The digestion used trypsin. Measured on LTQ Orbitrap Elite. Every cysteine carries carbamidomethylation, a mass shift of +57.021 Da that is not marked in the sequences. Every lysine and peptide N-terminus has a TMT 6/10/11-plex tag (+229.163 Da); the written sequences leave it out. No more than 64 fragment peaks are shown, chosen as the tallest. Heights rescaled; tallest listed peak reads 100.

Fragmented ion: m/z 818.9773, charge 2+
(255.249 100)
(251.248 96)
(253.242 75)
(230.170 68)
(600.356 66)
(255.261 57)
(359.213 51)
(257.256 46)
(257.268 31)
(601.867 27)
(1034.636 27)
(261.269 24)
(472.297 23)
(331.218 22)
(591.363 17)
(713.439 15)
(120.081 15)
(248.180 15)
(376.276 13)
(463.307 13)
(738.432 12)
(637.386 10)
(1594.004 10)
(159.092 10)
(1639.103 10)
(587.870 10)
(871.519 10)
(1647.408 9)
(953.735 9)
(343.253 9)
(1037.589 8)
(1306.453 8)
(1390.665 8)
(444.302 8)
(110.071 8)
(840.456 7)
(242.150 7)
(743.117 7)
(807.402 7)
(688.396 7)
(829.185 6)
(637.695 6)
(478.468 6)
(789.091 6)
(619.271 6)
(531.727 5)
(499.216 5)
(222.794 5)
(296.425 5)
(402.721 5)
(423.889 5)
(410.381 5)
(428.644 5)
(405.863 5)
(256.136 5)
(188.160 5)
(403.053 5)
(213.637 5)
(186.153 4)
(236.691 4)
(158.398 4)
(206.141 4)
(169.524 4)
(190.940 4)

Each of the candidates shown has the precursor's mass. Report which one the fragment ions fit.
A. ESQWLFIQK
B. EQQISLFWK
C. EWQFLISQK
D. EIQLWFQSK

Answer: D
b and y ions matched in the spectrum: 2 for A, 2 for B, 3 for C and 9 for D.

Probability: 99%
Fragment assignments:
- 230.170: cleaved tag
- 600.356: b3
- 359.213: b1
- 472.297: b2
- 331.218: a1
- 591.363: y3
- 713.439: b4
- 120.081: imm F
- 376.276: y1
- 463.307: y2
- 738.432: y4
- 159.092: imm W
- 1037.589: y6
- 444.302: a2